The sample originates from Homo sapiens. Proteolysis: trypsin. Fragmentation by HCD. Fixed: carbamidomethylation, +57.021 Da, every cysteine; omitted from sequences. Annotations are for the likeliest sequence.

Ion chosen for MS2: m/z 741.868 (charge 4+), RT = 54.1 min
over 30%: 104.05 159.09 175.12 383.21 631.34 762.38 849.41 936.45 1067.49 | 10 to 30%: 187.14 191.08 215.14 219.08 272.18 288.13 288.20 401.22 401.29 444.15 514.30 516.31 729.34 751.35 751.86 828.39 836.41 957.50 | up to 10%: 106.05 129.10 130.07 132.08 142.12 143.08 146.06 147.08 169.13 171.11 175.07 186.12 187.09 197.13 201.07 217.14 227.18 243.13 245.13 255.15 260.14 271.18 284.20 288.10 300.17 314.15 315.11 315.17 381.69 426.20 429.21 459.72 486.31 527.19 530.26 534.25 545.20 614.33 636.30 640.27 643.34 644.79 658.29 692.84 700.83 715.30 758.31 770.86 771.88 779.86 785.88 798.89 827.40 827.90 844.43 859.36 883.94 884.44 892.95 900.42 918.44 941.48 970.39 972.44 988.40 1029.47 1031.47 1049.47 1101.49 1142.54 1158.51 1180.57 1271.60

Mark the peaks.
  175.12 y1 +R
  288.20 y2 +I
  401.29 y3 +L
  516.31 y4 +D
  631.34 y5 +D
  762.38 y6 +M
  381.69 y6^2
  849.41 y7 +S
  936.45 y8 +S
  1067.49 y9 +M
  534.25 y9^2
  1180.57 y10 +L
  215.14 b2 +IT
  401.22 b3 +W
  514.30 b4 +I
  643.34 b5 +E
  957.50 b8 +GKE
  700.83 b12^2
  751.35 b13^2 +T
  836.41 b15^2 +IG
  892.95 b16^2 +L
  271.18 y2-17
  918.44 y8-18
  459.72 y8-18^2
  1049.47 y9-18
  197.13 b2-18
  383.21 b3-18
  798.89 b14-18^2
  827.40 b15-18^2
  883.94 b16-18^2
  884.44 b16-17^2
  187.14 a2
  486.31 a4
  147.08 int(SS-28)
  171.11 int(IG)
  175.07 int(SS)
  186.12 int(GK)
  191.08 int(MS-28)
  201.07 int(MS-18)
  217.14 int(LM-28)
  219.08 int(MS)
  227.18 int(LL)
  243.13 int(IE)
  245.13 int(LM)
  260.14 int(TW-28)
  272.18 int(WI-28)
  284.20 int(IGL)
  288.13 int(TW)
  300.17 int(WI)
  315.11 int(PGC)
  315.17 int(EGK)
  429.21 int(WIE)
  444.15 int(EPGC)
  530.26 int(TWIE)
  545.20 int(PGCET)
  658.29 int(PGCETI)
  104.05 imm M
  159.09 imm W
  751.86 b13^2+i
  827.90 b15-18^2+i

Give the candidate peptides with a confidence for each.
1) ITWIEGKEPGCETIGLLMSSMDDLIR - 99%

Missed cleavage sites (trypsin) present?
n = 1; after K7.